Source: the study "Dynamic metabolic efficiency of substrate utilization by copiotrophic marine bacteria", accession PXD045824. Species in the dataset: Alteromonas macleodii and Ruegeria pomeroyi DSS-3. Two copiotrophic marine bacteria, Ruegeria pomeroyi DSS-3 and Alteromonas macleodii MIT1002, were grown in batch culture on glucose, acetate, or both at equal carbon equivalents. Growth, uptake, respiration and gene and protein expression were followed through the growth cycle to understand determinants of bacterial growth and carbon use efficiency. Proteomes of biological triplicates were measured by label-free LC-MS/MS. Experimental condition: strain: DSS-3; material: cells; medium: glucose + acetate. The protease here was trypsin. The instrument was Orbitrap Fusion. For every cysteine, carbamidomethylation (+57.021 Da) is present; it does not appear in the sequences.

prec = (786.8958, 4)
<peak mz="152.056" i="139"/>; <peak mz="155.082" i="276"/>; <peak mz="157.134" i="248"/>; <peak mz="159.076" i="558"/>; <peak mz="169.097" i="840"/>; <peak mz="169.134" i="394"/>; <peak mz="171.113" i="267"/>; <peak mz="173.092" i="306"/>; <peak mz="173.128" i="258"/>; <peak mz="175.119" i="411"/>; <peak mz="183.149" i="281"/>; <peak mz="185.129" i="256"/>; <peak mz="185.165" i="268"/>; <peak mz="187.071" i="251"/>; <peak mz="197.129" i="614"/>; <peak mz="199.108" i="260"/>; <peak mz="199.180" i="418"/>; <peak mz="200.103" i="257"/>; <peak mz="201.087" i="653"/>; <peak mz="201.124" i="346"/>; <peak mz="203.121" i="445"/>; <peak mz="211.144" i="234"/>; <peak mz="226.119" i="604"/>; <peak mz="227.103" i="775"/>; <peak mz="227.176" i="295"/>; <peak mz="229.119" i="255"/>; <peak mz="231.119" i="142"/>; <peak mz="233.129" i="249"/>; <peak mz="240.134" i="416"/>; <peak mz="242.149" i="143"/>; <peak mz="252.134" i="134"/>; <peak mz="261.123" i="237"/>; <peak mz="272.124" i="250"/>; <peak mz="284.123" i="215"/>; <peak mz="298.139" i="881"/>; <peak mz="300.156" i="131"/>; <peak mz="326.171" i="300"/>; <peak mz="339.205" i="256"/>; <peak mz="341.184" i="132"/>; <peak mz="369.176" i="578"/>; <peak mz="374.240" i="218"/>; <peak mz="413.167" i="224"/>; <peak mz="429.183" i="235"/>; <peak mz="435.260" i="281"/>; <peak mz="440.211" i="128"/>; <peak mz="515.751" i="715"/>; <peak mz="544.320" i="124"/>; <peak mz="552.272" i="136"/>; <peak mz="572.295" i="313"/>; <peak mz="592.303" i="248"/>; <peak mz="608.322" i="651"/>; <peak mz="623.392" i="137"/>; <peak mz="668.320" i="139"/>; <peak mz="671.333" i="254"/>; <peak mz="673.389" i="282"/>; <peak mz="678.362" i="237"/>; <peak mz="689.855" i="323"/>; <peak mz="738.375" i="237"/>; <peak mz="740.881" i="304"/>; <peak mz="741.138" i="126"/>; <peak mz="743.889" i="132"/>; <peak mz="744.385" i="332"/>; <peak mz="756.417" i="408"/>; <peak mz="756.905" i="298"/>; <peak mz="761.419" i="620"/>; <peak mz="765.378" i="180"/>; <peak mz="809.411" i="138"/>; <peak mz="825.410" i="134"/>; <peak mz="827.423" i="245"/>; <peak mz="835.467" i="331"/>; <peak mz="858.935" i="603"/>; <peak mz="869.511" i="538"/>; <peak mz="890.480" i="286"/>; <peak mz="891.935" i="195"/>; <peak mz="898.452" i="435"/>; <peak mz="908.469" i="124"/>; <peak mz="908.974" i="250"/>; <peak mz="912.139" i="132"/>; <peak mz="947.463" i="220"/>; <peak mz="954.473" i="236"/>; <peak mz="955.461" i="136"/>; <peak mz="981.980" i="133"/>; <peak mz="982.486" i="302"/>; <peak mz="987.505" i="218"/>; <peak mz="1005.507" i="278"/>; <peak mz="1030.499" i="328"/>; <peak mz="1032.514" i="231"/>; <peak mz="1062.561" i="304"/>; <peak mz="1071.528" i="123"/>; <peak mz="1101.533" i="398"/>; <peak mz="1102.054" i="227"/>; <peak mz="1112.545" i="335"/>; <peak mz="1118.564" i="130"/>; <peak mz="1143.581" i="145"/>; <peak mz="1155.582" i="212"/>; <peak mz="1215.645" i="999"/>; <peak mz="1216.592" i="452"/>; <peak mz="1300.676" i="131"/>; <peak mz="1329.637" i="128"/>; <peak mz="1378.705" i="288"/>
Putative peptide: DAPQALRDYADLVTEMTVEKHPFEAGIK
Estimated probability: 90%
PTMs: none | Chemical formula: C139H218N36O45S | Precursor mass error: -1.8 ppm | Share of listed intensity explained: 17% | Bond coverage: 10 of 27 | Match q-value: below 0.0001 | Observed mass: 3143.554 Da
Matched peaks: {"y7": 761.42, "y12^2+": 678.36, "y13^2+": 743.89, "y15^2+": 858.94, "y16^2+": 908.47, "b2": 187.07, "b3": 284.12, "b9": 1030.50, "b9^2+": 515.75, "b10": 1101.53, "b12": 1329.64, "b14^2+": 765.38, "y7-NH3": 744.39, "a2": 159.08, "y16^2+ isotope": 908.97}